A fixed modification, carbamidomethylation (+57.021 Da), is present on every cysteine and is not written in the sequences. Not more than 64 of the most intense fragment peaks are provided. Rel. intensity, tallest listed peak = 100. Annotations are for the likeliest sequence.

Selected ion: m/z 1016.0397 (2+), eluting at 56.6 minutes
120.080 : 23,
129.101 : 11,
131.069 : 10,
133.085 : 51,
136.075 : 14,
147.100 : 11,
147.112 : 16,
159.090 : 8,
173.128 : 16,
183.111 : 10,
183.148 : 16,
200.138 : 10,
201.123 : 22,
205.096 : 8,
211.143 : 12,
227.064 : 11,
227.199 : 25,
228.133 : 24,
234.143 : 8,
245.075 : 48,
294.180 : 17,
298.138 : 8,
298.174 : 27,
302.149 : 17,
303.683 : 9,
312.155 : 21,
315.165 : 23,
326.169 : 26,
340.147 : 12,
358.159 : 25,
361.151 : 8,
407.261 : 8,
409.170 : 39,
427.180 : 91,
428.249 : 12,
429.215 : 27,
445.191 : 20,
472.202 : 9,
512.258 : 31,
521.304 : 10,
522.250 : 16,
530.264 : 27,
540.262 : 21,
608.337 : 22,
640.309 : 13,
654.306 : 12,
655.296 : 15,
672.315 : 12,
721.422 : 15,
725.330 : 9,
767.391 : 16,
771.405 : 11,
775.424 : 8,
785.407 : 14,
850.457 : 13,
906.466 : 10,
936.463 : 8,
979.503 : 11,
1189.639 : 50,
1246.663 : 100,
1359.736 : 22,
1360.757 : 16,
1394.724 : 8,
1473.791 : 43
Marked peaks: imm. F (120.080); y1-H2O (129.101); y1 (147.112); int. IS-CO (173.128); int. IS-H2O (183.111); int. PL-CO (183.148); int. IN-CO (200.138); int. IS (201.123); int. PL (211.143); b2-H2O (227.064); int. IN (228.133); b2 (245.075); y2 (294.180); int. SIN (315.165); b3-H2O (340.147); b3 (358.159); y3 (407.261); b4-H2O (427.180); int. ISIN (428.249); b4 (445.191); y4 (521.304); b5-H2O (540.262); y5 (608.337); b6-H2O (654.306); b6-NH3 (655.296); b6 (672.315); y6 (721.422); b7-H2O (767.391); b7 (785.407); y7 (850.457); y8 (979.503); y10 (1189.639); y11 (1246.663); y12 (1359.736); y13 (1473.791)
Peptide: EDISINLGPLEELSNLFK
Probability correct: 0.99
Modified residues: none
Calculated mass: 2030.0572 Da
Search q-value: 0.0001
Order taken from the database: E1-D2, P9-L10

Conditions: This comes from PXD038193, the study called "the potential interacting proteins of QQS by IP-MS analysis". The origin of the sample is Arabidopsis thaliana. The study looks for proteins that interact with QQS in Arabidopsis anthers at flower stages 12-15. Anthers from plants overexpressing tagged QQS (35S:QQS-Flag or 35S:QQS-GFP) and from wild type were immunoprecipitated with anti-FLAG or anti-GFP and analysed by MS. Wild type serves as the background control for each tag. Sample conditions: material: anthers; time: flower stage 12-15; genotype: QQS overexpression (35S:QQS-Flag); extract: anti-FLAG immunoprecipitation. Protein digestion was performed with trypsin. MS2 spectra: HCD, acquired on LTQ.